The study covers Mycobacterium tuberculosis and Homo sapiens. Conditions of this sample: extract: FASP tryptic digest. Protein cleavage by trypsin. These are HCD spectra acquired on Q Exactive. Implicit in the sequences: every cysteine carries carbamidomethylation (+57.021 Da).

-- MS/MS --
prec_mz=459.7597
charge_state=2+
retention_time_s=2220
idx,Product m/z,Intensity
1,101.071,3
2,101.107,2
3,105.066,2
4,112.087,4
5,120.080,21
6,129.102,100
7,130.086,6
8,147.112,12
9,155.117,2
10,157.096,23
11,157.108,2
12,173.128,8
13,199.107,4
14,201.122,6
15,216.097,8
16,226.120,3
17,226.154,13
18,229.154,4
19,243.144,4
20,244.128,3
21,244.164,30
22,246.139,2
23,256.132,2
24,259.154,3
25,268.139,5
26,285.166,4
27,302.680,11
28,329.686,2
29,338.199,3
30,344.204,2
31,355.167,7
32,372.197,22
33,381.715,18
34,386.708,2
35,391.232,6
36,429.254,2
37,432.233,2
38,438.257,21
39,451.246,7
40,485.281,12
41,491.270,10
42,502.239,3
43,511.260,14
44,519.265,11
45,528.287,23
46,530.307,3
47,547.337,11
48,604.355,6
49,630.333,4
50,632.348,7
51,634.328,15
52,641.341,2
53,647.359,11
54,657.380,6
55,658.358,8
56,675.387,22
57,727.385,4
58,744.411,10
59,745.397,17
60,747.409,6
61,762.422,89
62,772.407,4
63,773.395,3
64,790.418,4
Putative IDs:
1. [Carbamyl]-LSQRFPK (85%)
Modified residues: carbamylation on the N-terminus; Error: -3.8 ppm; Intensity explained: 74%; Bond coverage: 6 of 6; Source protein: Albumin (ALB, P02768); Organism: Homo sapiens; Precursor neutral mass: 917.505 Da; Order not fixed by the main ion series: none
Annotation: 101.071: immonium Q, 101.107: immonium K, 112.087: immonium R-17, 120.080: immonium F, 129.102: a1, 130.086: y1-17, 147.112: y1, 157.096: b1, 216.097: SQ internal, 226.120: b2-18, 226.154: y2-18, 244.128: b2, 244.164: y2, 256.132: b4-17^2, 285.166: QR internal, 329.686: y5-17^2, 338.199: y5^2, 372.197: SQR internal, 381.715: y6^2, 386.708: b6^2, 391.232: y3, 432.233: QRF internal, 451.246: p-17^2, 511.260: b4-17, 519.265: SQRF internal, 528.287: b4, 530.307: y4-17, 547.337: y4, 658.358: y5-17, 675.387: y5, 744.411: y6-18, 745.397: y6-17, 762.422: y6, 772.407: b6